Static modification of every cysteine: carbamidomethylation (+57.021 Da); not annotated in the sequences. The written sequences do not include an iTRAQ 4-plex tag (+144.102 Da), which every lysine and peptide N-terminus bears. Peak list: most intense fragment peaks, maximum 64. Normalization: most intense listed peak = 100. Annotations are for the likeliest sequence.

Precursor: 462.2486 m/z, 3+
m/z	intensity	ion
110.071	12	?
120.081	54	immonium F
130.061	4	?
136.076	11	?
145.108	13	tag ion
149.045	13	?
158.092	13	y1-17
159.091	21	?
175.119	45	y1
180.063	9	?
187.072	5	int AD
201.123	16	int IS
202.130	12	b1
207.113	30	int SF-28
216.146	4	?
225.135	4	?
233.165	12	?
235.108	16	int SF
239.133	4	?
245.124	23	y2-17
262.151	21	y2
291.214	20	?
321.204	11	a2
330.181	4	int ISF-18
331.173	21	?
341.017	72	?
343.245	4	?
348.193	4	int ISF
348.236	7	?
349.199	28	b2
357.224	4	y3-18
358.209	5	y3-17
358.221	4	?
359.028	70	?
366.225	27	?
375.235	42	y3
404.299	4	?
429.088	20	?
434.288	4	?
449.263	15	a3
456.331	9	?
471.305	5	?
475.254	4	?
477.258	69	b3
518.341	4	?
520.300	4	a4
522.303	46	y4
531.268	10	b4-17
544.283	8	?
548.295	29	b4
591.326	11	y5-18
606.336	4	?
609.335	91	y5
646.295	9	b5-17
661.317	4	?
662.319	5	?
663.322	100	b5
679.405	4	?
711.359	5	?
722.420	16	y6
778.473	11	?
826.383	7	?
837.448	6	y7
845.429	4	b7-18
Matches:
  GFQADISFISR [99%]
Mods: only the fixed ones
Elemental formula: C60[13C]3H97N16[15N]O18
Mass error: -2.1 ppm
Organism: Mus musculus
Neutral mass: 1383.724 Da
Residues whose order the peaks leave open: none

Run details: The sample material stems from Mus musculus. Conditions of this sample: material: sperm; itraq mix: Cmtm4 knockout and wild type. Digest: trypsin. The peptides were measured on Q Exactive.